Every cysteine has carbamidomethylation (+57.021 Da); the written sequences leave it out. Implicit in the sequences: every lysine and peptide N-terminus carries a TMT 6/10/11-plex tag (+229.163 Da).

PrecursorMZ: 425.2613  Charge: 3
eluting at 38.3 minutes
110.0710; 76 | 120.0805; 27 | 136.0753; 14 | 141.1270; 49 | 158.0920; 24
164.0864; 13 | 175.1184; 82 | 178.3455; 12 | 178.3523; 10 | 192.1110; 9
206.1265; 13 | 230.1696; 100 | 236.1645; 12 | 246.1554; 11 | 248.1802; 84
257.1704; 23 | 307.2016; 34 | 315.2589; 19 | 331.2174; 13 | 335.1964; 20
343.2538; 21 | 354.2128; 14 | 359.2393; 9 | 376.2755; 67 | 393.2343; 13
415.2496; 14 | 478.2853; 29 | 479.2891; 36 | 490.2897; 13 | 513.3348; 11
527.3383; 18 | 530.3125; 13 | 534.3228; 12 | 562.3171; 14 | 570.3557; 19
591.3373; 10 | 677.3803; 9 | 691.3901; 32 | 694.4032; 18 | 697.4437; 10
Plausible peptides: {"IM(ox)TLGHK": 0.99}
Calculated monoisotopic mass: 1272.7630 Da; Precursor error: -0.7 ppm; Intensity explained: 38%; Observed mass: 1272.762 Da; Residues the ladder does not order: none
Fragment annotation: {"230.1696": "whole tag", "110.0710": "imm. H", "376.2755": "y1", "257.1704": "y2 2+", "343.2538": "b1", "315.2589": "a1", "570.3557": "y3", "527.3383": "b3-CH4SO", "490.2897": "b2", "513.3348": "y2", "697.4437": "b5-CH4SO", "591.3373": "b3"}

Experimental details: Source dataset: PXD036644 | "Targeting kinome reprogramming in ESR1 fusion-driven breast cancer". The study covers Homo sapiens and Mus musculus. Recorded for this sample: material: patient-derived xenograft tumor; clinical group: ER-positive breast cancer; fraction: 04. The proteins had been digested by trypsin. Acquisition: HCD on LTQ Orbitrap.